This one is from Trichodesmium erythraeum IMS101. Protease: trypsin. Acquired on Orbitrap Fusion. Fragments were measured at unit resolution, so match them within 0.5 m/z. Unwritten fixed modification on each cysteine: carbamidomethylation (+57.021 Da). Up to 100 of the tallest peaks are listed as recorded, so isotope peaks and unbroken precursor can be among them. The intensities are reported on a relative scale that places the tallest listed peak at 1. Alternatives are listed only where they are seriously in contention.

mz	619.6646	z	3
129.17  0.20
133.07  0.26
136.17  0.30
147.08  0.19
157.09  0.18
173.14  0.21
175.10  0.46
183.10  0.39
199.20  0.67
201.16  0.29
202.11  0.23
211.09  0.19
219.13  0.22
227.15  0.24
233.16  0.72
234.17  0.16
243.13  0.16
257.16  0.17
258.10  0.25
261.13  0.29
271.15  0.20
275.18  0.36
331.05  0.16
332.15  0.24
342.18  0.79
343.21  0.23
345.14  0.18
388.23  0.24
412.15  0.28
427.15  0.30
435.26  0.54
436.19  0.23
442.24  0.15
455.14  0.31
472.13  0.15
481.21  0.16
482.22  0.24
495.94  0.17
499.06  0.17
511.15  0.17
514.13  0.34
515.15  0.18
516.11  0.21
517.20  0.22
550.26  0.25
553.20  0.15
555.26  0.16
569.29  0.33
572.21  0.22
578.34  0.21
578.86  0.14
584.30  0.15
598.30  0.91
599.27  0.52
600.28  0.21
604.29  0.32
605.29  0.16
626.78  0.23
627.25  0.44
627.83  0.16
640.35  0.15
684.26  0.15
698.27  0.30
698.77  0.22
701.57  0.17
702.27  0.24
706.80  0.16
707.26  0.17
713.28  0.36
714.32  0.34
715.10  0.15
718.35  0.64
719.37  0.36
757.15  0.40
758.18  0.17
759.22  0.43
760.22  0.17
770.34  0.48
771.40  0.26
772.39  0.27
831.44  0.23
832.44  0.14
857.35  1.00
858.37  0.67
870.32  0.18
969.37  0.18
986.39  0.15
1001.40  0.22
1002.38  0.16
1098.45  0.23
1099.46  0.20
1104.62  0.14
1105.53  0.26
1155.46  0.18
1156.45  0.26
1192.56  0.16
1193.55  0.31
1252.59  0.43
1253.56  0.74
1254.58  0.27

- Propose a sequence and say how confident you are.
  LIDIPISNCINSEIQK, very strong

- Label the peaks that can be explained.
  - 147.08: y1
- 275.18: y2
- 388.23: y3
- 517.20: y4
- 604.29: y5
- 718.35: y6
- 831.44: y7
- 1105.53: y9
- 553.20: y9++
- 1192.56: y10
- 227.15: b2
- 342.18: b3
- 455.14: b4
- 514.13: b9++
- 1253.56: b11
- 627.25: b11++
- 257.16: y2-H2O
- 258.10: y2-NH3
- 199.20: a2
- 605.29: y5 13C
- 719.37: y6 13C
- 832.44: y7 13C
- 1254.58: b11 13C

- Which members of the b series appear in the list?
  b2, b3, b4, b9 and b11.

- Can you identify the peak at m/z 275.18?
  The peak at m/z 275.18 comes from y2, that is, the last 2 residues (QK), charge 1+.

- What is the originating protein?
  Glucose-1-phosphate adenylyltransferase (Tery_4395, Q10WJ1), residues 37 to 52.